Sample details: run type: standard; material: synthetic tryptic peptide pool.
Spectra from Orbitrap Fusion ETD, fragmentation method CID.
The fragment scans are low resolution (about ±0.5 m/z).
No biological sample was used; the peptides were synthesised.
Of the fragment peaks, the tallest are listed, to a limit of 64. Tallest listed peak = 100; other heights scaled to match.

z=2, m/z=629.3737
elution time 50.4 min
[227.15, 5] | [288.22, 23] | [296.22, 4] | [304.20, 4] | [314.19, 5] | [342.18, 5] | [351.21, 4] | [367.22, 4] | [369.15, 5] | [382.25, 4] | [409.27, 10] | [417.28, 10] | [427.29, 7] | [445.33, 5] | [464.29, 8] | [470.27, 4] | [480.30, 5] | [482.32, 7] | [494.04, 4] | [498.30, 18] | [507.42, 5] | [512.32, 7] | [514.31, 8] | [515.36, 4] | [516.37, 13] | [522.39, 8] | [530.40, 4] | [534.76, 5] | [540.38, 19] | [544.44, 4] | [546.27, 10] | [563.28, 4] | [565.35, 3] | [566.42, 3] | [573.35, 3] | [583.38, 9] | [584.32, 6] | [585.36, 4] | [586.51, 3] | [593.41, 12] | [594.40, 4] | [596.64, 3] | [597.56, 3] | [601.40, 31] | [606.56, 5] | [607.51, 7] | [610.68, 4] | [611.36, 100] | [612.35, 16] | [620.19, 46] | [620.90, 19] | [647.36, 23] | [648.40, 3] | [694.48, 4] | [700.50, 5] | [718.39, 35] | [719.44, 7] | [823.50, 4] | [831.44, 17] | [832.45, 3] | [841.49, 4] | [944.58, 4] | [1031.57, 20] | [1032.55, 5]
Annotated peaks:
304.20: y2 +ER
417.28: y3 +I
546.27: y4 +E
647.36: y5 +T
718.39: y6 +A
831.44: y7 +L
944.58: y8 +L
1031.57: y9 +S
516.37: y9++
227.15: b2 +LL
314.19: b3 +S
427.29: b4 +L
540.38: b5 +L
611.36: b6 +A
841.49: b8 +TE
296.22: b3-H2O
409.27: b4-H2O
522.39: b5-H2O
593.41: b6-H2O
694.48: b7-H2O
823.50: b8-H2O
583.38: a6
620.19: precursor-H2O++
594.40: b6-H2O isotope
612.35: b6 isotope
648.40: y5 isotope
719.44: y6 isotope
832.45: y7 isotope
1032.55: y9 isotope
Proposed peptides:
  LLSLLATEIER (confidence 90%)
Mods: none
Molecular formula: C56H100N14O18
Calculated monoisotopic mass: 1256.7340 Da
Error: -0.9 ppm
Intensity explained: 64%
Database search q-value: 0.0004
Measured neutral mass: 1256.733 Da
Specificity: one end was not made by the enzyme
Order taken from the database: E10-R11